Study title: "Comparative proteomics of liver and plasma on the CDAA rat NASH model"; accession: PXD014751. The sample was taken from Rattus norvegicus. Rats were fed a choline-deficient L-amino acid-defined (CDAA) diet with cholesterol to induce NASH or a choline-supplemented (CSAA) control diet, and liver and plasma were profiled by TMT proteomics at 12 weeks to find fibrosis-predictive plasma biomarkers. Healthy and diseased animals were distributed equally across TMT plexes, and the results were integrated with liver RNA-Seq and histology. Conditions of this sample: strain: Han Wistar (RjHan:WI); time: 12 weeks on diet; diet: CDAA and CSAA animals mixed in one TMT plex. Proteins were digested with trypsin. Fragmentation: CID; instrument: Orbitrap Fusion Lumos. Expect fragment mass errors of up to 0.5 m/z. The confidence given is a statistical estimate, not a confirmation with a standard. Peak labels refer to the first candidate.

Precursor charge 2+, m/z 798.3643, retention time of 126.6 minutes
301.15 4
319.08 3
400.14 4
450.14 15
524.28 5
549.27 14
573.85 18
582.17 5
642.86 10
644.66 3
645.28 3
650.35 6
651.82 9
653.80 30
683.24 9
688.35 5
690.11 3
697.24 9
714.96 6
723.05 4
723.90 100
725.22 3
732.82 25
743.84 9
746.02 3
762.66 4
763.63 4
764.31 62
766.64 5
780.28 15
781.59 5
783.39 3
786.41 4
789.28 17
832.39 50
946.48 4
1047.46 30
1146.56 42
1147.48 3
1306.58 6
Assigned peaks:
ion	m/z
y4	450.14
y5 +V	549.27
y8 +PGE	832.39
y9 +N	946.48
b4	650.35
b5 +N	764.31
b8 +PGE	1047.46
b9 +V	1146.56
b10 +C[Carbamidomethyl]	1306.58
prec-H2O²⁺	789.28
b9 isotope	1147.48
First choice: [TMT6plex]-GEM[Oxidation]SNPGEVC[Carbamidomethyl]SAL 0.90
Modifications: a TMT 6/10/11-plex tag on the N-terminus, oxidation on M3 and carbamidomethylation on C10; Molecular formula: C61[13C]4H107N16[15N]O25S2; Theoretical neutral mass: 1594.7170 Da; Error: -1.8 ppm; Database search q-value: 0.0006; Source protein: Prosaposin (Psap, P10960); Precursor neutral mass: 1594.714 Da; Termini: one end was not made by the enzyme; Residues the ladder does not order: G1-S4, P6-E8, S11-L13